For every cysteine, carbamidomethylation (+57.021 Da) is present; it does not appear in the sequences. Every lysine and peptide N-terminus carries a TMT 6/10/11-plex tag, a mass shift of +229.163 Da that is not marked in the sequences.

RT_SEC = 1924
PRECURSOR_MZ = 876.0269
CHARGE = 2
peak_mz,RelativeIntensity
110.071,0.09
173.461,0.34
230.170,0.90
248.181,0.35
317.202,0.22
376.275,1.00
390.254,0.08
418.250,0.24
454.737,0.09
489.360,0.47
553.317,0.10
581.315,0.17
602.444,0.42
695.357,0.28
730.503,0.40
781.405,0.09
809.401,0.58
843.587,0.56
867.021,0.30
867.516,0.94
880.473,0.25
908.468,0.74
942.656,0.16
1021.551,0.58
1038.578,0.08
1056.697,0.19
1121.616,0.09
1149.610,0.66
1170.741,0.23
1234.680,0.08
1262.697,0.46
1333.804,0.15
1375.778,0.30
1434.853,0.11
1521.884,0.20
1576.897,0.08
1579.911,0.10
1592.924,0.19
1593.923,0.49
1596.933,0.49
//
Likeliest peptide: STYNNVLQLIK
P(correct): 99%
Elemental formula: C74[13C]8H137N17[15N]2O22
Calculated mass: 1750.0395 Da
Precursor error: -0.1 ppm
Backbone bonds with an ion: 10 of 10
Protein: Intermembrane lipid transfer protein VPS13A (VPS13A, Q96RL7)
Position in protein: 978-988
Taxon: Homo sapiens
Precursor neutral mass: 1750.039 Da
Marked peaks:
230.170	whole tag
317.202	b1
376.275	y1
390.254	a2
418.250	b2
489.360	y2
553.317	a3
581.315	b3
602.444	y3
695.357	b4
730.503	y4
781.405	a5
809.401	b5
843.587	y5
867.021	precursor-H2O²⁺
867.516	precursor-NH3²⁺
880.473	a6
908.468	b6
942.656	y6
1021.551	b7
1056.697	y7
1121.616	a8
1149.610	b8
1170.741	y8
1262.697	b9
1333.804	y9
1375.778	b10
1434.853	y10

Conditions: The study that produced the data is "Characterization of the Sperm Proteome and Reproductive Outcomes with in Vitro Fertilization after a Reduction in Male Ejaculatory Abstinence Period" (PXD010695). Taxonomy: Homo sapiens. The peptides come from proteins digested with trypsin. The instrument in this experiment was Orbitrap Fusion; ions were fragmented by HCD.